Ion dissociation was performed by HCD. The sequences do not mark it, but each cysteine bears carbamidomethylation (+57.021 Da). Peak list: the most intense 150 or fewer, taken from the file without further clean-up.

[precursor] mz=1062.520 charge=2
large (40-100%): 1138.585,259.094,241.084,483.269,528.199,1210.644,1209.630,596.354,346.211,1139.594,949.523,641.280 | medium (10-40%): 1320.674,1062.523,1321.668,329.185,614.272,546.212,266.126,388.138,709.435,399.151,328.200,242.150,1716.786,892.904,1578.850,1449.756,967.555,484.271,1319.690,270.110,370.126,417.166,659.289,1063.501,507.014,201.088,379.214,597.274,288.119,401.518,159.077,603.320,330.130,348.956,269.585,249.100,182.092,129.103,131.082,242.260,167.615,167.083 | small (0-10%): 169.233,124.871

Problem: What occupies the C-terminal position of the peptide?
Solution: Lysine, i.e. K.

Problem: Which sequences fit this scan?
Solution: SAEEELQQAGDQELLHQAK
Posterior probability: 99%

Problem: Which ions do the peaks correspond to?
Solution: y1-H2O = 129.10, a2 = 131.08, b2 = 159.08, internal AE = 201.09, internal EE-H2O = 241.08, internal LQ = 242.15, internal EE = 259.09, internal HQ = 266.13, b3-H2O = 270.11, b3 = 288.12, y3-H2O = 328.20, y3-NH3 = 329.19, internal AEE = 330.13, y3 = 346.21, internal EEE-H2O = 370.13, internal LHQ = 379.21, internal EEE = 388.14, b4-H2O = 399.15, b4 = 417.17, y4 = 483.27, y4 isotope = 484.27, b5-H2O = 528.20, b5 = 546.21, y5 = 596.35, b6-H2O = 641.28, b6 = 659.29, y6 = 709.44, y8-NH3 = 949.52, precursor²⁺ = 1062.52, y10 = 1138.59, y10 isotope = 1139.59, y11 = 1209.63, y11 isotope = 1210.64, y12-H2O = 1319.69, y12-NH3 = 1320.67, y12-NH3 isotope = 1321.67, y14 = 1578.85

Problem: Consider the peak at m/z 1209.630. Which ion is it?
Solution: The peak at m/z 1209.630 is y11: the last 11 residues (AGDQELLHQAK), charge 1+.

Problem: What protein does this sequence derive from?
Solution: Synapse-associated protein 1 (SYAP1, Q96A49), residues 37 to 55.

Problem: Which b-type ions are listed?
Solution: b2, b3, b4, b5 and b6.

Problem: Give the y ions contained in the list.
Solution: y3, y4, y5, y6, y10, y11 and y14.